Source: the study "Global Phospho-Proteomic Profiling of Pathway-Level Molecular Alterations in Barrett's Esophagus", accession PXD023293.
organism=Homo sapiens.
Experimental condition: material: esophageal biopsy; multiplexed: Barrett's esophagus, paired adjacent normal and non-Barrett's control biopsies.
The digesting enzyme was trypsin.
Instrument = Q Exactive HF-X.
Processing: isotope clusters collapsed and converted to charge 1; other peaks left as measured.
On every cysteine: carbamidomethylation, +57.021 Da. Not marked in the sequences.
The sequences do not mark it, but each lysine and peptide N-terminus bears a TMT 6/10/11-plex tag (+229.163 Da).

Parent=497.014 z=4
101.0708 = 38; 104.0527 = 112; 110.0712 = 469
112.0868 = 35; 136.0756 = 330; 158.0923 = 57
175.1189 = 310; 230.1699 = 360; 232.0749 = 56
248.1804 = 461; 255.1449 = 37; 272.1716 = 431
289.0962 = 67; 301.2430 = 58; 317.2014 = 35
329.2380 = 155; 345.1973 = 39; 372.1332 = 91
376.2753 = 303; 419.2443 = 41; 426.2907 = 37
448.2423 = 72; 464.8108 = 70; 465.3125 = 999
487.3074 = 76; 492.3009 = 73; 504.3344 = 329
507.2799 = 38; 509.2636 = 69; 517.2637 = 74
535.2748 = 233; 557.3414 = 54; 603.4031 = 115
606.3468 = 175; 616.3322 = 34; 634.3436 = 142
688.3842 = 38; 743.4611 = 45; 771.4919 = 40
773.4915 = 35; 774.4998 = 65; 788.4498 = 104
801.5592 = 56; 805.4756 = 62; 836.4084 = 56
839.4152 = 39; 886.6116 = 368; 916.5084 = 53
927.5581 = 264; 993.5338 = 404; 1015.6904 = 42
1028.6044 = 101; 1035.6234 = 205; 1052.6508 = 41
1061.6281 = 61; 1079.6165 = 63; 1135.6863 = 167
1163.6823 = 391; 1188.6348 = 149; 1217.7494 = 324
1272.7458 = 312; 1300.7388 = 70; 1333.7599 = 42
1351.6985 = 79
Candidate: SMSVYCTPNKPSR
Match confidence: probable
Modifications: only the fixed ones; Elemental formula: C79[13C]8H143N21[15N]2O25S2; Intensity explained: 27%; From protein: Sarcoplasmic/endoplasmic reticulum calcium ATPase 2 (ATP2A2, P16615); Location: 493-505; Observed mass: 1984.027 Da; Order taken from the database: P8-S12
Fragment assignments:
101.0708 = 38 none; 104.0527 = 112 imm(M); 110.0712 = 469 none
112.0868 = 35 imm(R-NH3); 136.0756 = 330 imm(Y); 158.0923 = 57 y1-NH3
175.1189 = 310 y1; 230.1699 = 360 intact tag; 232.0749 = 56 none
248.1804 = 461 none; 255.1449 = 37 none; 272.1716 = 431 none
289.0962 = 67 none; 301.2430 = 58 none; 317.2014 = 35 b1
329.2380 = 155 none; 345.1973 = 39 none; 372.1332 = 91 none
376.2753 = 303 none; 419.2443 = 41 none; 426.2907 = 37 none
448.2423 = 72 b2; 464.8108 = 70 none; 465.3125 = 999 none
487.3074 = 76 none; 492.3009 = 73 none; 504.3344 = 329 none
507.2799 = 38 a3; 509.2636 = 69 none; 517.2637 = 74 b3-H2O
535.2748 = 233 b3; 557.3414 = 54 none; 603.4031 = 115 none
606.3468 = 175 a4; 616.3322 = 34 b4-H2O; 634.3436 = 142 b4
688.3842 = 38 none; 743.4611 = 45 none; 771.4919 = 40 none
773.4915 = 35 none; 774.4998 = 65 none; 788.4498 = 104 none
801.5592 = 56 none; 805.4756 = 62 none; 836.4084 = 56 none
839.4152 = 39 none; 886.6116 = 368 none; 916.5084 = 53 none
927.5581 = 264 y6; 993.5338 = 404 none; 1015.6904 = 42 none
1028.6044 = 101 y7; 1035.6234 = 205 none; 1052.6508 = 41 none
1061.6281 = 61 none; 1079.6165 = 63 none; 1135.6863 = 167 none
1163.6823 = 391 none; 1188.6348 = 149 y8; 1217.7494 = 324 none
1272.7458 = 312 none; 1300.7388 = 70 none; 1333.7599 = 42 none
1351.6985 = 79 y9